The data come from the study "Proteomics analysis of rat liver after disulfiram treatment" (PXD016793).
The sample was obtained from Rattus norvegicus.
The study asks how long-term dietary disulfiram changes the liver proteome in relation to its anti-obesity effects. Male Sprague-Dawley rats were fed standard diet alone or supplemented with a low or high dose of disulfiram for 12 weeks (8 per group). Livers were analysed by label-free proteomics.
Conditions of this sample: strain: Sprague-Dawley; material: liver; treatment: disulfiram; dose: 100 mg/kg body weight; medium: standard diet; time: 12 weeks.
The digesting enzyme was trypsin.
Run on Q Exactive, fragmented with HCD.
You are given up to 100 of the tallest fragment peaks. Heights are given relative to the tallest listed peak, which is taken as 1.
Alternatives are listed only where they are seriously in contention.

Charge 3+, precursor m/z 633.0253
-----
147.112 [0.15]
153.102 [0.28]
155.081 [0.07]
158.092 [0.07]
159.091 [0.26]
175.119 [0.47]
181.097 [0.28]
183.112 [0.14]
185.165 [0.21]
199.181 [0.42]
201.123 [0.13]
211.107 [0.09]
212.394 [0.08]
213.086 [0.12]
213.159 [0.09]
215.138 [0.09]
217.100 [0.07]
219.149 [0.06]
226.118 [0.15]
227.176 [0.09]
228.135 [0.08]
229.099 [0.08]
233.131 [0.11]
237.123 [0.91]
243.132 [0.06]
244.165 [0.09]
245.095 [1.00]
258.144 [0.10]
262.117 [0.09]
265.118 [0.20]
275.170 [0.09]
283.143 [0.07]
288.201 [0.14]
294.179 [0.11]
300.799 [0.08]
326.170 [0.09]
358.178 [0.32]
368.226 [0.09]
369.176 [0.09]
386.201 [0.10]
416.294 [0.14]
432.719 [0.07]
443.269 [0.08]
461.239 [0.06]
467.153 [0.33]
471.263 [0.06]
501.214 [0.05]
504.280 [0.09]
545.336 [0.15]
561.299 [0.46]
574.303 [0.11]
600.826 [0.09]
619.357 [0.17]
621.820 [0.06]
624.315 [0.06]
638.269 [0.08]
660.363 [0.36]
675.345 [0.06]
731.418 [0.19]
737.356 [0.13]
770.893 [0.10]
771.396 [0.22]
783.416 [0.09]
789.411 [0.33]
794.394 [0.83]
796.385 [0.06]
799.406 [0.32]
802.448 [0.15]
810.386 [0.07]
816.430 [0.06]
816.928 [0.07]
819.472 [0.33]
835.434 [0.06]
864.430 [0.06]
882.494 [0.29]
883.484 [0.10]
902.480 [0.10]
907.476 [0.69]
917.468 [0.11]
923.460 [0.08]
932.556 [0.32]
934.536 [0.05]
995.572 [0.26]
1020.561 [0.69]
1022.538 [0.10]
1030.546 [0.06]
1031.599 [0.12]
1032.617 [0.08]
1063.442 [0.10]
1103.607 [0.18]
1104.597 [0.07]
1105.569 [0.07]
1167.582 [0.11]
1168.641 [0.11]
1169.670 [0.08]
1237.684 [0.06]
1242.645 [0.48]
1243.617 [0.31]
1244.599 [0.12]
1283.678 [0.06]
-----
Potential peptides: {"VLKLDTPDLLEVGTQQK": 0.99}
Modified residues: none | Cleavages seen: 9 of 16 | Precursor neutral mass: 1896.054 Da
Matched peaks: 147.112 = y1; 185.165 = a2; 213.159 = b2; 258.144 = y2-NH3; 275.170 = y2; 386.201 = y3-NH3; 504.280 = y4; 561.299 = y5; 619.357 = b11++; 660.363 = y6; 771.396 = y7-H2O; 789.411 = y7; 882.494 = b8; 902.480 = y8; 995.572 = b9; 1237.684 = b11